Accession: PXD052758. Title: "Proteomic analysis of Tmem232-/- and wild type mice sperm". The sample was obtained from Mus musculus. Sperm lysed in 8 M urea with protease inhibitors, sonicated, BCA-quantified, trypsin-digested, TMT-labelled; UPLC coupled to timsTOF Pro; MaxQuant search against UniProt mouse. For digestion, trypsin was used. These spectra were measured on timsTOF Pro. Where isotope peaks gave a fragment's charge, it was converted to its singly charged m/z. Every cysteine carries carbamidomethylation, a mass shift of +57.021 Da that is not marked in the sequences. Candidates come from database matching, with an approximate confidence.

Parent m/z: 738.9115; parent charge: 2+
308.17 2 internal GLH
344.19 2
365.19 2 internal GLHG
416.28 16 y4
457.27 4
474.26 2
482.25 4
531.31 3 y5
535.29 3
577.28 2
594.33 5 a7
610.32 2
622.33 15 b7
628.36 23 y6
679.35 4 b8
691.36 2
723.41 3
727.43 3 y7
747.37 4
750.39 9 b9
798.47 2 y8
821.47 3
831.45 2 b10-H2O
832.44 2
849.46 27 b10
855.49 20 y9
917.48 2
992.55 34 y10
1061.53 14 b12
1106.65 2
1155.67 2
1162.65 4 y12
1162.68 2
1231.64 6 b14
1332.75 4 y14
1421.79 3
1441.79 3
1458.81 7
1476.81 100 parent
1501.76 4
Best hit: GSGLGLHGAVPDIGVK (prob. 0.99)
Modified residues: none | Molecular formula: C65H109N19O20 | Error: -0.8 ppm | Bond coverage: 10 of 15 | Organism: Mus musculus | Neutral mass: 1475.808 Da | Residues the ladder does not order: G1-S2, G3-L4, G5-L6, I13-G14, V15-K16